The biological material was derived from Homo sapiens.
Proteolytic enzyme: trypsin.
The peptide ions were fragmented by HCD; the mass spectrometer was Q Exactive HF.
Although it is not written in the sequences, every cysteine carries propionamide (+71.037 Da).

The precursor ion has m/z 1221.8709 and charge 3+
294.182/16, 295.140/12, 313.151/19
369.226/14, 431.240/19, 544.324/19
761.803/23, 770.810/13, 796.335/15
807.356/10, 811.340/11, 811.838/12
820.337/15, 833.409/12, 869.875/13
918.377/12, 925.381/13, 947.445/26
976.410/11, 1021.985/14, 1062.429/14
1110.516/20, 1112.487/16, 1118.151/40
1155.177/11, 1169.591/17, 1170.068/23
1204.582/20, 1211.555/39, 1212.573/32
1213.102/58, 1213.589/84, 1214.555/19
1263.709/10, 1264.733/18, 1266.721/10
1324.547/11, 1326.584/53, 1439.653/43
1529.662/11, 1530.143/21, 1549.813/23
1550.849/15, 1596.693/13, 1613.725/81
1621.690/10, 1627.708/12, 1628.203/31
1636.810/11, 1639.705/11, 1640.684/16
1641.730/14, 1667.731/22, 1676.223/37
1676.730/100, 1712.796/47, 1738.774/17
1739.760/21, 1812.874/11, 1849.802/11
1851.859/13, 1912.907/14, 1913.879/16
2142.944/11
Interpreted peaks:
* 294.182 = y2 +FK
* 431.240 = y3 +H
* 544.324 = y4 +L
* 833.409 = y6 +CD
* 947.445 = y7 +N
* 1110.516 = y8 +Y
* 1211.555 = y9 +T
* 1326.584 = y10 +D
* 1439.653 = y11 +L
* 1613.725 = y12 +C
* 807.356 = y12^2
* 1712.796 = y13 +V
* 1912.907 = y15 +TV
* 2142.944 = y17 +DD
* 1529.662 = y24^2
* 1627.708 = y26^2 +PV
* 1676.223 = y27^2 +P
* 313.151 = b3 +SPQ
* 976.410 = b17^2
* 1596.693 = y12-17
* 1667.731 = y27-17^2
* 295.140 = b3-18
* 918.377 = b16-17^2
* 1676.730 = b28-18^2
* 1628.203 = y26^2 isotope
Leading candidate: SPQPPVEEEDEHFDDTVVCLDTYNCDLHFK 99%
Calculated monoisotopic mass: 3662.5817 Da; Mass error: +2.5 ppm; Backbone bonds with an ion: 16 of 29; From protein: Heterogeneous nuclear ribonucleoprotein U (HNRNPU, Q00839); Taxon: Homo sapiens